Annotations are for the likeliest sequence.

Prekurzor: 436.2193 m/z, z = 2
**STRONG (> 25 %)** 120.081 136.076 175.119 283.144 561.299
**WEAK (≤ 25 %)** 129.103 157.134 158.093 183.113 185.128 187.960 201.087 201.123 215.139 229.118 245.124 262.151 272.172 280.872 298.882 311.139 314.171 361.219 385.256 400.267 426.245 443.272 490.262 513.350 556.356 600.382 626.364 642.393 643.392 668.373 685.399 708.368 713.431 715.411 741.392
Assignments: [(175.119, "y1"), (262.151, "y2"), (361.219, "y3"), (490.262, "y4"), (561.299, "y5"), (708.368, "y6"), (311.139, "b2"), (158.093, "y1-NH3"), (245.124, "y2-NH3"), (283.144, "a2"), (201.087, "AE internal"), (201.123, "EV-CO internal"), (229.118, "EV internal"), (120.081, "immonium F"), (136.076, "immonium Y")]
Sequence: YFAEVSR [very high, 99%]
Mods: none
Molecular formula: C40H58N10O12
Monoisotopic mass: 870.4236 Da
Cleavages seen: 6 of 6
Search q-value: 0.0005
Protein's organism: Salpingoeca rosetta

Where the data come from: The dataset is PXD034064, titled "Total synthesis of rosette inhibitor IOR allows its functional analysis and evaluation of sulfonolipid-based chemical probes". Proteolytic enzyme: trypsin.